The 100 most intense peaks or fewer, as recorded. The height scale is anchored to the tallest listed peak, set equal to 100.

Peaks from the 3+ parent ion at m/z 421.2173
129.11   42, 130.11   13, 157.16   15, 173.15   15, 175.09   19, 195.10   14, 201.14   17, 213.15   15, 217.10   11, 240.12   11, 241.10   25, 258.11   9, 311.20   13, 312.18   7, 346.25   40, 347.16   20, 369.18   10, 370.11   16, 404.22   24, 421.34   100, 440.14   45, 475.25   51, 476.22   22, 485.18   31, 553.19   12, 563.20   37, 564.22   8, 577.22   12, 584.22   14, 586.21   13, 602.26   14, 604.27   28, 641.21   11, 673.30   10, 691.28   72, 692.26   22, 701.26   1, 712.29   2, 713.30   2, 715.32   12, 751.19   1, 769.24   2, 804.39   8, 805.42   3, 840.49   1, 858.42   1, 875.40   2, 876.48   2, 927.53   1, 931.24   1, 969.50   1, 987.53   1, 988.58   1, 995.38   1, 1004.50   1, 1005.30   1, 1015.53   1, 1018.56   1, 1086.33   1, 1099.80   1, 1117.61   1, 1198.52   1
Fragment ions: 691.28 y6, 475.25 y4, 440.14 b4-H2O, 129.11 y1-H2O, 346.25 y6^2, 604.27 y5, 241.10 b2-NH3, 404.22 y3, 692.26 y6+i, 370.11 b3-NH3, 553.19 b5-H2O, 240.12 b2-H2O, 641.21 b6-NH3, 673.30 y6-H2O, 369.18 b3-H2O, 258.11 b2, 804.39 y7, 805.42 y7+i, 875.40 y8, 769.24 b7-H2O, 1004.50 y9, 1005.30 y9+i
Putative peptide: QEEAISEATRK, probability 99%
Modified residues: none; Calculated monoisotopic mass: 1260.6310 Da; Share of listed intensity explained: 51%; Bond coverage: 7 of 10; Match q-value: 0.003; Neutral mass: 1260.630 Da

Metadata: Digestion protease: trypsin. Data were collected with HCD fragmentation on Orbitrap Fusion. Low-resolution MS/MS; allow 0.5 m/z on fragment masses.